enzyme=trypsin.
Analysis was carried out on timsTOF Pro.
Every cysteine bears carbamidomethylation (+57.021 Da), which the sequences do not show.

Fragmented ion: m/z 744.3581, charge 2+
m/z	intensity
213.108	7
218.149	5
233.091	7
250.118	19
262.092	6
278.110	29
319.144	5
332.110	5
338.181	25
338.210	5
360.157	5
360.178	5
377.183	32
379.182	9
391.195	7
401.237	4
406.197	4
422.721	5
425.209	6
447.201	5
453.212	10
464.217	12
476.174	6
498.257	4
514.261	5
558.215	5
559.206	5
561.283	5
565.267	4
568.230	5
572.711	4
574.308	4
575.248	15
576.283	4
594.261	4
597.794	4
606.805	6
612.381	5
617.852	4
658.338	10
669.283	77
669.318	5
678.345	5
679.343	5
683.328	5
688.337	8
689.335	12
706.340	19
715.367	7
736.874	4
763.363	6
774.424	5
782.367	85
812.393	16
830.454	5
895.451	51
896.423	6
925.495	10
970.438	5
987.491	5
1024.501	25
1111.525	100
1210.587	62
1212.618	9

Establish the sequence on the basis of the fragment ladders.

Charge 2+ and m/z 744.3581 put the neutral mass of the precursor at 1486.702 Da.

y series, C-terminal residue first, counted from water plus a proton (19.018):
y2 338.181: +319.163 = a gap (could be R + Y, in either order)
y3 453.212: +115.031 = D
y4 568.230: +115.018 = D
y5 669.283: +101.053 = T
y6 782.367: +113.084 = L/I
y7 895.451: +113.084 = L/I
y8 1024.501: +129.050 = E
y9 1111.525: +87.024 = S
y10 1210.587: +99.062 = V
Subtract the last y ion from the whole peptide (MH+): 277.12 = a gap (could be N + Y, in either order)

b ladder, read from the N-terminal end, beginning with a proton (1.007):
b2 278.110: +277.103 = a gap (could be N + Y, in either order)
b3 377.183: +99.073 = V
b4 464.217: +87.034 = S
b6 706.340: +242.123 = a gap (could be E + L/I, or K + N, in either order)

Together the steps give (277.103 Da)VSELLTDD(319.163 Da), with each open stretch written as its mass. Read L as L or I.

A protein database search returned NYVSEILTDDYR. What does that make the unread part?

NY weighs 277.106, for the gap of 277.103.
YR weighs 319.164, for the gap of 319.163.
The whole peptide comes to 1486.694 Da, against 1486.702 measured.

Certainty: confident
Interpreted peaks:
| m/z | ion |
|---|---|
| 250.118 | a2 |
| 278.110 | b2 |
| 332.110 | internal TDD |
| 338.181 | y2 |
| 360.157 | b3-NH3 |
| 377.183 | b3 |
| 453.212 | y3 |
| 464.217 | b4 |
| 568.230 | y4 |
| 575.248 | b5-H2O |
| 669.283 | y5 |
| 678.345 | a6 |
| 688.337 | b6-H2O |
| 706.340 | b6 |
| 782.367 | y6 |
| 895.451 | y7 |
| 1024.501 | y8 |
| 1111.525 | y9 |
| 1210.587 | y10 |